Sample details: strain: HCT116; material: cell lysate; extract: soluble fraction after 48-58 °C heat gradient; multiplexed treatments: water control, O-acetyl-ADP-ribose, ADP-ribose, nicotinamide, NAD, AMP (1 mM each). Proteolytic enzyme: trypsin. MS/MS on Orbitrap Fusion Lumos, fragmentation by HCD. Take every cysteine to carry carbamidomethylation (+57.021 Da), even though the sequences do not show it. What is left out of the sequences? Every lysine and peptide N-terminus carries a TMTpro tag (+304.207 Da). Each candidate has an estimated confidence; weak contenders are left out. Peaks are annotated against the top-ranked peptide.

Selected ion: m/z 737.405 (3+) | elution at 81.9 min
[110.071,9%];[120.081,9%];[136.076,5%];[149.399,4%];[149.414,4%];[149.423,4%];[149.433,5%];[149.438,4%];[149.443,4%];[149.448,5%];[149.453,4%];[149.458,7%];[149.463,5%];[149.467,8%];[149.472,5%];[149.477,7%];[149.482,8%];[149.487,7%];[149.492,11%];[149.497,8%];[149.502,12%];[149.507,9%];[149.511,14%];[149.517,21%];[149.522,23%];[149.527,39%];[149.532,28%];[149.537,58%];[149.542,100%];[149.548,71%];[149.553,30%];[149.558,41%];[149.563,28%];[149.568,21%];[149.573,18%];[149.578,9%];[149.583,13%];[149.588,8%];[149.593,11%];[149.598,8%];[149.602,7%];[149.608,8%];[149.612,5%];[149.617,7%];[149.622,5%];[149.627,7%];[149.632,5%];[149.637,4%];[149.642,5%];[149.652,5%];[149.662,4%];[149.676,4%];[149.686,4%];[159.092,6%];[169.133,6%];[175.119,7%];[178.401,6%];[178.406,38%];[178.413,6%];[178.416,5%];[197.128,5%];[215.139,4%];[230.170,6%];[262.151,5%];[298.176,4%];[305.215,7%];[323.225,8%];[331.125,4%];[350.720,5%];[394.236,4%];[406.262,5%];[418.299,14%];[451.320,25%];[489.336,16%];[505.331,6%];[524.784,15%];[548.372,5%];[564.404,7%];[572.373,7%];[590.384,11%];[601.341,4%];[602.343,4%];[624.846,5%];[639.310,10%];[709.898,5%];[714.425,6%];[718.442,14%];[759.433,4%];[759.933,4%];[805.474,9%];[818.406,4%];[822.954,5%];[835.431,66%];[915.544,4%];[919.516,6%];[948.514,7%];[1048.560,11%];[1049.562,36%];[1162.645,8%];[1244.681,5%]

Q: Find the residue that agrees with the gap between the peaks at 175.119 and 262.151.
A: Spacing 87.032 -> serine (S), residue mass 87.032.

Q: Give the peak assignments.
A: F immonium 120.081 | y1 175.119 | y2 262.151 | int(PVT) 298.176 | cleaved tag 305.215 | int(SNE) 331.125 | b1 418.299 | b2 489.336 | b3-18 572.373 | b3 590.384 | y5 639.310 | b4 718.442 | b5 805.474 | y7-17 818.406 | y7 835.431 | b6 919.516 | y8 948.514 | b7 1048.560 | y9 1049.562 | y10 1162.645 | b9-18 1244.681

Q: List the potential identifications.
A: {"LATQSNEITIPVTFESR": "confident, 99%"}

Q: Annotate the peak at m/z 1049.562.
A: mz=1049.562; ion=y9; description=the last 9 residues (TIPVTFESR), charge 1+

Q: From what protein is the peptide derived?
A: Heat shock protein beta-1 (HSPB1, P04792), residues 172 to 188.

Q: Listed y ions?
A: y1, y2, y5, y7, y8, y9 and y10.